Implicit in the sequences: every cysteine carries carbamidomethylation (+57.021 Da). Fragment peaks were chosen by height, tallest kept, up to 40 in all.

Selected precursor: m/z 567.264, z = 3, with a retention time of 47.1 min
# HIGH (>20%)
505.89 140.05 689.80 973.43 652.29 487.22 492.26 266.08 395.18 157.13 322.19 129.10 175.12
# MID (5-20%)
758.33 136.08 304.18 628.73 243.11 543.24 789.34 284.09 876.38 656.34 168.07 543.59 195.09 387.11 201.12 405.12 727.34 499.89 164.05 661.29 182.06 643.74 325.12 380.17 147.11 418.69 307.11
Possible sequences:
* ALHGGQYPSHCGPYR: high
PTMs: only the fixed ones
Chemical formula: C74H106N24O21S
Monoisotopic mass: 1698.7685 Da
Intensity explained: 65%
Bonds covered: 10 of 14
Residues whose order the peaks leave open: G5-Y7, G12-Y14
Assignments:
505.89 y13^3
689.80 y12^2
973.43 y8
652.29 y5
487.22 y8^2
492.26 y4
395.18 y6^2
157.13 a2
322.19 b3
175.12 y1
758.33 y13^2
136.08 Y immonium
304.18 b3-H2O
243.11 internal GGQ
789.34 y6
876.38 y7
543.59 y14^3
195.09 internal HG
661.29 y11^2
380.17 internal HGGQ

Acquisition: The origin of the sample is Nematostella vectensis. The digest was prepared with trypsin. The fragmentation method was HCD, and the measurements were made on Q Exactive.